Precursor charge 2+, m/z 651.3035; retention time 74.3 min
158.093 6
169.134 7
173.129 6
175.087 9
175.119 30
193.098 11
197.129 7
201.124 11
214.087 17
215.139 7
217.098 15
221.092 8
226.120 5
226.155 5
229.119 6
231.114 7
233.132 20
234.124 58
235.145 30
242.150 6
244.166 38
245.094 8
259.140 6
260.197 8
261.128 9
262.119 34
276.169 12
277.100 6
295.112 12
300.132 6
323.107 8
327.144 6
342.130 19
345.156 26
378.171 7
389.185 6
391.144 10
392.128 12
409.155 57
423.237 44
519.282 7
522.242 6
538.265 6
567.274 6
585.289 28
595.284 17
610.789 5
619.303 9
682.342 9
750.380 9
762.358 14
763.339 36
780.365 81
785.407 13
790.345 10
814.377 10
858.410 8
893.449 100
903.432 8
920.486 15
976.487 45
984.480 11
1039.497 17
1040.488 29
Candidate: NFM(ox)LQGGDFTR
ID confidence: 0.50
Runners-up: NFM(ox)IQGGDFTR 0.50
Observed mass: 1300.592 Da
Identified fragments for the leading candidate:
- y1-NH3, 158.093
- y1, 175.119
- internal-M(ox)L-CO, 233.132
- a2, 234.124
- internal-LQ, 242.150
- b2-NH3, 245.094
- y2-NH3, 259.140
- internal-M(ox)L, 261.128
- b2, 262.119
- y2, 276.169
- internal-FM(ox), 295.112
- b3-CH4SO, 345.156
- internal-M(ox)LQ, 389.185
- b3-H2O, 391.144
- b3-NH3, 392.128
- b3, 409.155
- y3, 423.237
- b4, 522.242
- y4, 538.265
- y5, 595.284
- prec-CH4SO²⁺, 619.303
- y7-H2O, 762.358
- y7-NH3, 763.339
- y7, 780.365
- y8, 893.449
- y9-CH4SO, 976.487
- y9, 1040.488

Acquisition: The sample was digested using trypsin. Mass spectrometer: Q Exactive.